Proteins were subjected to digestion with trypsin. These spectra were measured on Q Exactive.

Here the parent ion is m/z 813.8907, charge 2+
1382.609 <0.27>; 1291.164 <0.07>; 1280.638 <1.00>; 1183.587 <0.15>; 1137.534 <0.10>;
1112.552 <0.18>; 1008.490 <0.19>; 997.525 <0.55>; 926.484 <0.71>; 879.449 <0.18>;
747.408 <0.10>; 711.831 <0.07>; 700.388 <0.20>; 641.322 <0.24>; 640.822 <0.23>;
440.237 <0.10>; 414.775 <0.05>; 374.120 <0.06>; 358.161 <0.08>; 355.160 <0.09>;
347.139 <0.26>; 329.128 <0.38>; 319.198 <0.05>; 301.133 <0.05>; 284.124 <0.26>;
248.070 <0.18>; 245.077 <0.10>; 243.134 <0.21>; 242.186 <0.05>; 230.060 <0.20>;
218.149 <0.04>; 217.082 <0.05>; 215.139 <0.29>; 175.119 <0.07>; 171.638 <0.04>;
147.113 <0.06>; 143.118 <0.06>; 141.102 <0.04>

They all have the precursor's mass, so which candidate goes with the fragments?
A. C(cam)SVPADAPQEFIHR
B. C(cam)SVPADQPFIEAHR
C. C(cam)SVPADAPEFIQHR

C
The counts of b and y ions that match are 9 for A, 8 for B and 11 for C.

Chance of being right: 0.99
Marked peaks: 1280.638 is y11; 926.484 is y7; 997.525 is y8; 329.128 is b3-H2O; 284.124 is int. PAD; 347.139 is b3; 641.322 is y11(2+) iso1; 640.822 is y11(2+); 700.388 is y5; 230.060 is b2-H2O; 248.070 is b2; 1112.552 is y9; 1183.587 is y10; 440.237 is y3; 355.160 is int. PADA; 175.119 is y1